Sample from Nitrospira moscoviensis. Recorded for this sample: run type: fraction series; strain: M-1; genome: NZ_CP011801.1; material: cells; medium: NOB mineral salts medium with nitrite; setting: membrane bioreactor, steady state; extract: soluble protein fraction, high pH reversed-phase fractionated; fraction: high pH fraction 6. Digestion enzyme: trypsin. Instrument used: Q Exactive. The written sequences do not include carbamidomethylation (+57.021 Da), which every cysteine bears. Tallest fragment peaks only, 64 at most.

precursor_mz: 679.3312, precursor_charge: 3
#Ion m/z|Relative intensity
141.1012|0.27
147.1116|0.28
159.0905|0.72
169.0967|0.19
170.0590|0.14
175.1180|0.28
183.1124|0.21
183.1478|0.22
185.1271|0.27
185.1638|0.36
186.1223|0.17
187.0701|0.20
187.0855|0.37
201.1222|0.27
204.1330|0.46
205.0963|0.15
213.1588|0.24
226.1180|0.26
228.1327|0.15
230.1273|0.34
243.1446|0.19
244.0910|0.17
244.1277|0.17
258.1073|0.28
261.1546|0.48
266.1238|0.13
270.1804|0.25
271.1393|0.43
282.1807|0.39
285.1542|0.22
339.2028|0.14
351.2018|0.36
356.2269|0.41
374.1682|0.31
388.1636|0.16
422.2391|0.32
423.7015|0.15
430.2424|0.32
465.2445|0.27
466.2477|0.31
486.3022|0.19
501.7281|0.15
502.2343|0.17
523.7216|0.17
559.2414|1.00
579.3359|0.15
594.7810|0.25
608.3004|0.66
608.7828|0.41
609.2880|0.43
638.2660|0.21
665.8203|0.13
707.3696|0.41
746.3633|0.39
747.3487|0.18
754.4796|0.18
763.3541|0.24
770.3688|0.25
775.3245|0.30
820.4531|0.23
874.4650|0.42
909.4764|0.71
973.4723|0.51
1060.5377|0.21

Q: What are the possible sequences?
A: AWDHQHVQDVLVGEAFGK - 0.90

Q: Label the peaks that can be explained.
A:
mz,ion
559.24,b9++
159.09,imm. W
608.30,y6
204.13,y2
707.37,y7
351.20,y3
230.13,a2
422.24,y4
775.32,b6
258.11,int GEA
147.11,y1
270.18,int LVG
820.45,y8
638.27,b5
186.12,y2-H2O
502.23,b8++ isotope
388.16,b6++
501.73,b8++

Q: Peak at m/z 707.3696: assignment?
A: The identity of the m/z 707.3696 peak is y7: the last 7 residues (VGEAFGK), charge 1+.